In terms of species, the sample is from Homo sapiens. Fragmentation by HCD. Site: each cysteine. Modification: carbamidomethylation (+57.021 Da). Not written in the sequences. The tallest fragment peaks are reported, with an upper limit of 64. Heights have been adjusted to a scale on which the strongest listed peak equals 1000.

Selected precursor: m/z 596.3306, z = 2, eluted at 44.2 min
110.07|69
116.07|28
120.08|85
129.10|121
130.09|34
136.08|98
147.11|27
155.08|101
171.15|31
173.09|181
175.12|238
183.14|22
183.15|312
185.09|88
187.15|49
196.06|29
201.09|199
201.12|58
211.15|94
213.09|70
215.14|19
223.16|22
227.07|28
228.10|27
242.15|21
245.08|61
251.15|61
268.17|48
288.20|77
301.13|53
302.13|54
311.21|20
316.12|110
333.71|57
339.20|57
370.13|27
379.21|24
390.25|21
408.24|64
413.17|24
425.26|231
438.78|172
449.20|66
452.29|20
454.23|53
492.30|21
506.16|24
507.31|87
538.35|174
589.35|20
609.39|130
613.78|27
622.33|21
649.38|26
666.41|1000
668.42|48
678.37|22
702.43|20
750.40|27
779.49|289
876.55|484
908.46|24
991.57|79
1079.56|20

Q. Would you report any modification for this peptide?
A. No modification to report.

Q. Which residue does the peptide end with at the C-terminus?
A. R, arginine.

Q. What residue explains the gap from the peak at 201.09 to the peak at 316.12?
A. Subtraction gives 115.03, which matches the residue mass of aspartate (D) (115.03).

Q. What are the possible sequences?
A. AEDPLGAIHLR
Estimated probability: 99%

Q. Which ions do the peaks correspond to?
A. {"immonium H": 110.07, "a2": 173.09, "y1": 175.12, "internal PL-CO": 183.15, "internal DP-CO": 185.09, "b2": 201.09, "internal PL": 211.15, "internal DP": 213.09, "internal IH-CO": 223.16, "internal ED-H2O": 227.07, "internal LGA": 242.15, "internal ED": 245.08, "internal IH": 251.15, "internal PLG": 268.17, "y2": 288.20, "b3": 316.12, "y6++": 333.71, "internal PLGA": 339.20, "internal GAIH": 379.21, "y7++": 390.25, "y3-NH3": 408.24, "b4": 413.17, "y3": 425.26, "y8++": 438.78, "internal PLGAI": 452.29, "y4": 538.35, "internal PLGAIH": 589.35, "y5": 609.39, "y6-NH3": 649.38, "y6": 666.41, "y7": 779.49, "y8": 876.55, "y9": 991.57}

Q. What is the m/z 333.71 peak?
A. Peak at m/z 333.71, assigned y6++: the last 6 residues (GAIHLR), charge 2+.

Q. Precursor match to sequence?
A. Error +4.9 ppm vs. calculated m/z 596.3277.

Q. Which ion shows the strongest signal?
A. Assignment for m/z 666.41: y6, i.e. the last 6 residues (GAIHLR), charge 1+.

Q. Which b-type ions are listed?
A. b2, b3 and b4.